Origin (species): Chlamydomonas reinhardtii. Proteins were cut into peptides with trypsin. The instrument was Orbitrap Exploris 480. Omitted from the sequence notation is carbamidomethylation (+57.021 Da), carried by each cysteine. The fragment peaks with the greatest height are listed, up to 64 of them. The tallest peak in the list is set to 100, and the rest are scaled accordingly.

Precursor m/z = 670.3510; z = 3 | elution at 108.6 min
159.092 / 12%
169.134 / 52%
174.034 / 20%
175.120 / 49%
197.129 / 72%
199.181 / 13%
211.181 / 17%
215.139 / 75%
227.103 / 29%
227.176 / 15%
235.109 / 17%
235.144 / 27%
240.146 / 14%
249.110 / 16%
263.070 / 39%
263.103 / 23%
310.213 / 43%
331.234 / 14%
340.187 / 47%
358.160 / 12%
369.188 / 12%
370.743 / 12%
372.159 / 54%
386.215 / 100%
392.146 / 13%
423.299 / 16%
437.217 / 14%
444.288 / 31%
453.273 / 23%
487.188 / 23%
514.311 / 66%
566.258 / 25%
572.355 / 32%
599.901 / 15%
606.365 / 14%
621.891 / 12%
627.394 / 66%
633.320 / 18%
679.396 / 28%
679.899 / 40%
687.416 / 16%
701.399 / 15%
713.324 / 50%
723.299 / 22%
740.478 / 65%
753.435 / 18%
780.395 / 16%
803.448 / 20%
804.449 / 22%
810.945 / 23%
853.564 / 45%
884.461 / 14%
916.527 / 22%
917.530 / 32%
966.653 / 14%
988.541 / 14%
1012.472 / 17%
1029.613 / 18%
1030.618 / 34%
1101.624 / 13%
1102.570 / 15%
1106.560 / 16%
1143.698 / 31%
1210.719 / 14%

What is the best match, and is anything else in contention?
EIM[Oxidation]DFFDELLLLKPGGR
Assignment confidence: confident, 99%

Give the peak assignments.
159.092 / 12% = ?
169.134 / 52% = ?
174.034 / 20% = ?
175.120 / 49% = y1
197.129 / 72% = ?
199.181 / 13% = ?
211.181 / 17% = ?
215.139 / 75% = a2
227.103 / 29% = ?
227.176 / 15% = ?
235.109 / 17% = ?
235.144 / 27% = ?
240.146 / 14% = ?
249.110 / 16% = ?
263.070 / 39% = ?
263.103 / 23% = ?
310.213 / 43% = ?
331.234 / 14% = ?
340.187 / 47% = ?
358.160 / 12% = int DEL
369.188 / 12% = y4-NH3
370.743 / 12% = y7++
372.159 / 54% = b3-H2O
386.215 / 100% = y4
392.146 / 13% = int FDE
423.299 / 16% = ?
437.217 / 14% = ?
444.288 / 31% = ?
453.273 / 23% = ?
487.188 / 23% = b4-H2O
514.311 / 66% = y5
566.258 / 25% = ?
572.355 / 32% = ?
599.901 / 15% = ?
606.365 / 14% = ?
621.891 / 12% = ?
627.394 / 66% = y6
633.320 / 18% = ?
679.396 / 28% = y12++
679.899 / 40% = y12++ isotope
687.416 / 16% = ?
701.399 / 15% = ?
713.324 / 50% = ?
723.299 / 22% = ?
740.478 / 65% = y7
753.435 / 18% = ?
780.395 / 16% = ?
803.448 / 20% = ?
804.449 / 22% = ?
810.945 / 23% = ?
853.564 / 45% = y8
884.461 / 14% = ?
916.527 / 22% = ?
917.530 / 32% = ?
966.653 / 14% = y9
988.541 / 14% = ?
1012.472 / 17% = ?
1029.613 / 18% = ?
1030.618 / 34% = ?
1101.624 / 13% = ?
1102.570 / 15% = ?
1106.560 / 16% = ?
1143.698 / 31% = ?
1210.719 / 14% = y11

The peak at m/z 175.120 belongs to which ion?
mz=175.120; ion=y1; description=the last residue (R), charge 1+

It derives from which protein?
ABC transporter domain-containing protein (CHLRE_12g540650v5, A0A2K3D6Y5), residues 1182 to 1198.